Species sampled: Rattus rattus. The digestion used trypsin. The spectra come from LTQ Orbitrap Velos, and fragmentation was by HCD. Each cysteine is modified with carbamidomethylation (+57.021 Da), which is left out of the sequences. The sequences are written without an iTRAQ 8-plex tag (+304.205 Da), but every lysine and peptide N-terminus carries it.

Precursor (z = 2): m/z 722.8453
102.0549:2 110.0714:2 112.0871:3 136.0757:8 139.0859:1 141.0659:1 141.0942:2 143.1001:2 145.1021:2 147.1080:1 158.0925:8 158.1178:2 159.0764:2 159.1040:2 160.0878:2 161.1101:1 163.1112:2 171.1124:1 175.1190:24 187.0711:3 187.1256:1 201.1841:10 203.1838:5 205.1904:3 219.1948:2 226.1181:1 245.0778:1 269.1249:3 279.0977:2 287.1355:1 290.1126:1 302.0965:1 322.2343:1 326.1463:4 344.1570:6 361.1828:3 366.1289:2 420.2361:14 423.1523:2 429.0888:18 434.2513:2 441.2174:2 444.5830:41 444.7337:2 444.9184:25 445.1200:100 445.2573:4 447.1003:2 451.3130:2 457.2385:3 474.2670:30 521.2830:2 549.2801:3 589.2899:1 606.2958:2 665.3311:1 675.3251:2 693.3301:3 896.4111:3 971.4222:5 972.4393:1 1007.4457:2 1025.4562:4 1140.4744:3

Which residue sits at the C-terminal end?
R, that is, arginine.

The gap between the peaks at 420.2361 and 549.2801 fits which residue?
The spacing of 129.0440 matches glutamate (E), whose residue mass is 129.0426.

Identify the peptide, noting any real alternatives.
DEGSYDLGER
Certainty: firm, 99%
Other possibilities: none found

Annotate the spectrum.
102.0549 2 imm E
110.0714 2 unassigned
112.0871 3 imm R-NH3
136.0757 8 imm Y
139.0859 1 unassigned
141.0659 1 unassigned
141.0942 2 unassigned
143.1001 2 unassigned
145.1021 2 unassigned
147.1080 1 unassigned
158.0925 8 y1-NH3
158.1178 2 unassigned
159.0764 2 unassigned
159.1040 2 unassigned
160.0878 2 unassigned
161.1101 1 unassigned
163.1112 2 unassigned
171.1124 1 unassigned
175.1190 24 y1
187.0711 3 unassigned
187.1256 1 unassigned
201.1841 10 unassigned
203.1838 5 unassigned
205.1904 3 unassigned
219.1948 2 unassigned
226.1181 1 unassigned
245.0778 1 unassigned
269.1249 3 unassigned
279.0977 2 unassigned
287.1355 1 y2-NH3
290.1126 1 unassigned
302.0965 1 unassigned
322.2343 1 unassigned
326.1463 4 unassigned
344.1570 6 y3-NH3
361.1828 3 y3
366.1289 2 internal-SYD
420.2361 14 b1
423.1523 2 internal-GSYD
429.0888 18 unassigned
434.2513 2 unassigned
441.2174 2 unassigned
444.5830 41 unassigned
444.7337 2 unassigned
444.9184 25 unassigned
445.1200 100 unassigned
445.2573 4 unassigned
447.1003 2 unassigned
451.3130 2 unassigned
457.2385 3 y4-NH3
474.2670 30 y4
521.2830 2 a2
549.2801 3 b2
589.2899 1 y5
606.2958 2 b3
665.3311 1 a4
675.3251 2 b4-H2O
693.3301 3 b4
896.4111 3 y8
971.4222 5 b6
972.4393 1 b6 13C
1007.4457 2 y9-H2O
1025.4562 4 y9
1140.4744 3 unassigned

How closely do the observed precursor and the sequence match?
Expected m/z 722.8465; deviation -1.7 ppm.

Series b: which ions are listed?
b1, b2, b3, b4 and b6.

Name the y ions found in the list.
y1, y3, y4, y5, y8 and y9.

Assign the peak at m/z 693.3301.
The identity of the m/z 693.3301 peak is b4: the first 4 residues (DEGS), charge 1+.